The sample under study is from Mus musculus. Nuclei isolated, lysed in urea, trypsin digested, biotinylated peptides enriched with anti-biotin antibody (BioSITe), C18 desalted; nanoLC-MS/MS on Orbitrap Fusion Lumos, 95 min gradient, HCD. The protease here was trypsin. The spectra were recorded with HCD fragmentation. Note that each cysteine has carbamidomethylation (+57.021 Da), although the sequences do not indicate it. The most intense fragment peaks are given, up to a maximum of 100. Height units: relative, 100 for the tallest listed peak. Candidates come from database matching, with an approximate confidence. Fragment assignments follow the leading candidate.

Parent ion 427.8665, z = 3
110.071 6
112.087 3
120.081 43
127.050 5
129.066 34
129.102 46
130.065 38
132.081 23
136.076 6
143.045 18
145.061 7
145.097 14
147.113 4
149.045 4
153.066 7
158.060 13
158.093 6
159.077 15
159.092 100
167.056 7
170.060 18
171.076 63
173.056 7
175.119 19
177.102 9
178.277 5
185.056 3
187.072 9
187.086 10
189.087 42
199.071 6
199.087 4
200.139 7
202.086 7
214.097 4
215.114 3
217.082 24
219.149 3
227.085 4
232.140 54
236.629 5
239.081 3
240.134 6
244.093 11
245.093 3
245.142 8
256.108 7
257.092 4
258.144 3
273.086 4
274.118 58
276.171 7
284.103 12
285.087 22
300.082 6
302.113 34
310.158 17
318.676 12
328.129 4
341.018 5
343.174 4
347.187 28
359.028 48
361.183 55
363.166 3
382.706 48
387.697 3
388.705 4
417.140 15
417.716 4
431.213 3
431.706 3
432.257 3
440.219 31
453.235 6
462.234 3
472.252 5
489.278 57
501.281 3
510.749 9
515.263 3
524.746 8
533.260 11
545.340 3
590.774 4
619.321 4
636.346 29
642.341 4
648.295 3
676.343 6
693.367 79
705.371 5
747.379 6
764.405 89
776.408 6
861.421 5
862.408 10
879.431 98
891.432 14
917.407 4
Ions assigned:
112.087	imm(R-NH3)
120.081	imm(F)
129.066	internal-AG
158.093	y1-NH3
159.077	internal-DA-CO
159.092	imm(W)
175.119	y1
187.072	internal-DA
189.087	a2
199.071	b2-H2O
215.114	y2-NH3
217.082	b2
232.140	y2
236.629	y4-NH3^2
240.134	internal-KE-H2O
244.093	internal-DAG
245.142	y4^2
258.144	internal-KE
274.118	internal-DW-CO
276.171	internal-FK
302.113	internal-DW
318.676	y5^2
343.174	y3-H2O
347.187	y6^2
361.183	y3
382.706	y7^2
417.140	internal-DWD
431.213	y8-H2O^2
431.706	y8-NH3^2
440.219	y8^2
462.234	internal-GFKE
472.252	y4-NH3
489.278	y4
524.746	y9-NH3^2
533.260	y9^2
590.774	y10^2
619.321	y5-NH3
636.346	y5
676.343	y6-NH3
693.367	y6
747.379	y7-NH3
764.405	y7
861.421	y8-H2O
862.408	y8-NH3
879.431	y8
Candidate: TDWDAGFKEGR 0.99
Chemical formula: C56H80N16O19 | Mass error: -0.7 ppm | Protein: Nuclear cap-binding protein subunit 2 (Ncbp2, Q9CQ49) | Residues: 113-123 | Organism: Mus musculus | Neutral mass: 1280.578 Da | Stretches of unproven order: none